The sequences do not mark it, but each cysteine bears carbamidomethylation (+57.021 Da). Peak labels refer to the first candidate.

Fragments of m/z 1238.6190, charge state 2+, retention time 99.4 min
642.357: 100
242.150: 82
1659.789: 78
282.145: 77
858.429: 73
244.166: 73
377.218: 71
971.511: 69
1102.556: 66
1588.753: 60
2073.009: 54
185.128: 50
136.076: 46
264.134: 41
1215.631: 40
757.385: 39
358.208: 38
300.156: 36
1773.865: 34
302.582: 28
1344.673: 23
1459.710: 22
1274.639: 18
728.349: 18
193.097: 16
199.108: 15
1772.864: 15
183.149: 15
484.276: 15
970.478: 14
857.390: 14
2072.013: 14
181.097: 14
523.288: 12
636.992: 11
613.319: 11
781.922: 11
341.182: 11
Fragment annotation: y2 +PK 244.166, y3 +N 358.208, y6 +GNL 642.357, y7 +D 757.385, y8 +T 858.429, y9 +L 971.511, y10 +M 1102.556, y11 +L 1215.631, y12 +E 1344.673, y13 +D 1459.710, y14 +E 1588.753, y15 +A 1659.789, y16 +L 1772.864, y19 +PTT 2072.013, b2 +LA 185.128, b3 +G 242.150, y3-NH3 341.182, int PT-H2O 181.097, int PT 199.108, int PTT-H2O 282.145, int PTT 300.156, int PTTLA 484.276, int PTTLAE 613.319, imm(Y) 136.076
Proposed sequence: LAGYPTTLAEDELMLTDGNLNPK (almost certain, 99%)
Modifications: none
Formula: C108H174N26O38S
Explained intensity: 75%
Bonds covered: 16 of 22
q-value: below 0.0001
Source protein: Rubisco LSMT substrate-binding domain-containing protein (KK1_034196, A0A151RP58)
Measured neutral mass: 2475.223 Da

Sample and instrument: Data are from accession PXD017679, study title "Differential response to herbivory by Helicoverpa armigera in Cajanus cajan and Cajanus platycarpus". Sample source (organism): Cajanus cajan. The digest was prepared with trypsin. For these measurements the instrument was Q Exactive HF.